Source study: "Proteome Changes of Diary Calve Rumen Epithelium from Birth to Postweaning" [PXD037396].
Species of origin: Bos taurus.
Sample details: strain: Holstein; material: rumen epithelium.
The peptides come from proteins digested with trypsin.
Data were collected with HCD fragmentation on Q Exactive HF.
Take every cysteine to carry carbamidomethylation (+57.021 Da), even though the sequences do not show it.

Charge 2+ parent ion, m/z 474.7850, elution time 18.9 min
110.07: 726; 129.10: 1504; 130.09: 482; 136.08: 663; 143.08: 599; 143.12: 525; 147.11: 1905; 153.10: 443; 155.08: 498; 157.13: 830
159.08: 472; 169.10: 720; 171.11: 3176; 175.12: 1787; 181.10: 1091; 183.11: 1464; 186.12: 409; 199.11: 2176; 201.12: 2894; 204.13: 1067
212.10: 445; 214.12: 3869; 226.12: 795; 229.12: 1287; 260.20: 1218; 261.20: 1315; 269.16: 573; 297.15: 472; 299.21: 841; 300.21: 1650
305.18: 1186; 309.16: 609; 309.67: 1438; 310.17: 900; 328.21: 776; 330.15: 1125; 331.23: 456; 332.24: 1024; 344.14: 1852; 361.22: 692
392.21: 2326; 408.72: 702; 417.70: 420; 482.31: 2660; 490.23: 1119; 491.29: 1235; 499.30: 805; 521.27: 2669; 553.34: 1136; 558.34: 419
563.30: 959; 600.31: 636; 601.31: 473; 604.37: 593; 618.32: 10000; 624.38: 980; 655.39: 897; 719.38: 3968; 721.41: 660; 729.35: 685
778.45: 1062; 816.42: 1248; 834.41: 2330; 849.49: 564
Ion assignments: y1 175.12; y4 482.31; y5 553.34; y6 624.38; y7(2+) 361.22; y8 778.45; y9 849.49; b2 171.11; b2-H2O 153.10; a2 143.12
Possible peptides:
1. VAGPAAPPLR (confidence 99%)
Elemental formula: C43H73N13O11
Mass error: +0.2 ppm
Explained intensity: 15%
Bonds covered: 7 of 9
From protein: Synemin (SYNM, E1BIS6)
Position in protein: 247-256
Protein's organism: Bos taurus
Order not fixed by the main ion series: P7-L9